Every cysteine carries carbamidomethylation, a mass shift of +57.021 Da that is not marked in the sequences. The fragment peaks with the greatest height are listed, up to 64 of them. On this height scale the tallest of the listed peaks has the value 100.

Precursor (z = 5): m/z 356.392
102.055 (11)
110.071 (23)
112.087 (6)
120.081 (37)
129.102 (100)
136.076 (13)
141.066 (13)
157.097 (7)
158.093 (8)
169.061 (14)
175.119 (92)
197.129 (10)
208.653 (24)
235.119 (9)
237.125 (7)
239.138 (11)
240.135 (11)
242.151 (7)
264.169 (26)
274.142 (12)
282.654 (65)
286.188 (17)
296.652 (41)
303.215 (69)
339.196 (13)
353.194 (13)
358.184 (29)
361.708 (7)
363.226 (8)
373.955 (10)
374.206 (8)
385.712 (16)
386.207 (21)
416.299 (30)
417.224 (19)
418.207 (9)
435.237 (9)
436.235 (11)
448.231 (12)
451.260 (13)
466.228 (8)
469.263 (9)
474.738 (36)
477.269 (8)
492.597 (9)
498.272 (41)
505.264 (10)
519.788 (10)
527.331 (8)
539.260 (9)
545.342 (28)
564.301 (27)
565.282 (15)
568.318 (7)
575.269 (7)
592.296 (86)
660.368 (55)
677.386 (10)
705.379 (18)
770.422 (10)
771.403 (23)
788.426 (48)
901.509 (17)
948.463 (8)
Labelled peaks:
* 175.119 = y1 +R
* 303.215 = y2 +K
* 416.299 = y3 +L
* 208.653 = y3^2+
* 545.342 = y4 +E
* 660.368 = y5 +D
* 788.426 = y6 +Q
* 901.509 = y7 +L
* 451.260 = y7^2+
* 519.788 = y8^2+ +H
* 568.318 = y9^2+ +P
* 469.263 = y11^3+ +NR
* 498.272 = y12^3+ +S
* 158.093 = y1-NH3
* 286.188 = y2-NH3
* 527.331 = y4-H2O
* 264.169 = y4-H2O^2+
* 770.422 = y6-H2O
* 771.403 = y6-NH3
* 385.712 = y6-H2O^2+
* 386.207 = y6-NH3^2+
* 169.061 = b2-H2O
* 102.055 = a1
* 129.102 = internal GV-CO
* 157.097 = internal GV
* 235.119 = internal PH
* 242.151 = internal LQ
* 358.184 = internal SNR
* 505.264 = internal NRPH
* 110.071 = H immonium
* 112.087 = R-NH3 immonium
Suggested sequence: EGVSNRPHLQDELKR (99%)
Modifications: none; Formula: C74H124N26O25; Cleavages seen: 11 of 14; Source protein: Acetyl-coenzyme A synthetase (TGME49_266640, A0A125YT21); Taxon: Toxoplasma gondii; Precursor neutral mass: 1776.924 Da

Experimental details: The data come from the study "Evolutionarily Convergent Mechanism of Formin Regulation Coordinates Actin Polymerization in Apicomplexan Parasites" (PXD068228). Sample origin: Toxoplasma gondii ME49. Digestion enzyme: trypsin. MS/MS acquired on Orbitrap Eclipse.